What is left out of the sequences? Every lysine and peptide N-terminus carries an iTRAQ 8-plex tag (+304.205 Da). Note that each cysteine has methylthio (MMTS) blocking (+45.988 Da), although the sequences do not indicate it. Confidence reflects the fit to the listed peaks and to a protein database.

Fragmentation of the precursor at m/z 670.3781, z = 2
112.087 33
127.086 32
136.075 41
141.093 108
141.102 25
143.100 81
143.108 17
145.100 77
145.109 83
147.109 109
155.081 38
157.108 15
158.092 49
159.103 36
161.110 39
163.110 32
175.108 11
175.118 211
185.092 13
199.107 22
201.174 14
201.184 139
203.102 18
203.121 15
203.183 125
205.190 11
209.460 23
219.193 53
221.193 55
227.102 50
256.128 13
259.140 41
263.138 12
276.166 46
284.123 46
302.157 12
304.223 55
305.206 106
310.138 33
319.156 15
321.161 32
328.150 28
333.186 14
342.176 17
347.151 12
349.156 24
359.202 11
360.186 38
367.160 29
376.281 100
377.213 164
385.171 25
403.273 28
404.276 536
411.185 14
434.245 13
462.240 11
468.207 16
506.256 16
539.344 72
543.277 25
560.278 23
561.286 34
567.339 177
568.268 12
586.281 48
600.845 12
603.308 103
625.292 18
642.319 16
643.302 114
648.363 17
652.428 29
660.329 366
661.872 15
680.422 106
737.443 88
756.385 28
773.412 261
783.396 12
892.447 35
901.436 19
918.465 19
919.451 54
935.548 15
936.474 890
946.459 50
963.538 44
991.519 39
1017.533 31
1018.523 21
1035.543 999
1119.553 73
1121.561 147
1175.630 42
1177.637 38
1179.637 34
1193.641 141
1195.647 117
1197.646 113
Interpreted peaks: y1 +R at 175.118; y2 +T at 276.166; y3 +T at 377.213; y4 +E at 506.256; y5 +P at 603.308; y5++ at 302.157; y6 +G at 660.329; y7 +L at 773.412; y8 +Y at 936.474; b1 +V at 404.276; b2 +Y at 567.339; b3 +L at 680.422; b4 +G at 737.443; b6 +PE at 963.538; y1-H2O at 157.108; y1-NH3 at 158.092; y2-NH3 at 259.140; y3-H2O at 359.202; y3-NH3 at 360.186; y5-NH3 at 586.281; y6-H2O at 642.319; y6-NH3 at 643.302; y7-NH3 at 756.385; y8-H2O at 918.465; y8-NH3 at 919.451; a1 at 376.281; a2 at 539.344; a3 at 652.428; a6 at 935.548; GP-CO internal at 127.086; GP internal at 155.081; TT-CO internal at 175.108; TT-H2O internal at 185.092; PE-CO internal at 199.107; TT internal at 203.102; PE internal at 227.102; GPE internal at 284.123; PET-H2O internal at 310.138; PET internal at 328.150; GPET internal at 385.171; R-NH3 immonium at 112.087; Y immonium at 136.075
Peptide call: VYLGPETTR, probability 99%
PTMs: only the fixed ones
Calculated mass: 1338.7450 Da
Matched intensity: 54%
Backbone bonds with an ion: 8 of 8
Precursor neutral mass: 1338.742 Da
Order not fixed by the main ion series: none

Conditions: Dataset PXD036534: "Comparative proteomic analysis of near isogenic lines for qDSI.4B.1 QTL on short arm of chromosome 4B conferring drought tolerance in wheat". The sample was sourced from Triticum aestivum. Near-isogenic wheat lines differing at the drought tolerance QTL qDSI.4B.1 on chromosome 4BS (tolerant versus susceptible isolines) were grown under well-watered or drought stress conditions, and flag leaves were sampled 7 days after anthesis. Leaf proteomes were compared by iTRAQ 8-plex labelling to find proteins behind the tolerance, with three biological replicates. Experimental condition: strain: near-isogenic line pair qDSI.4B.1-8; material: flag leaf; time: 7 days after anthesis; fraction: 8. The protein sample was treated with trypsin for digestion. The spectra were recorded on Q Exactive HF.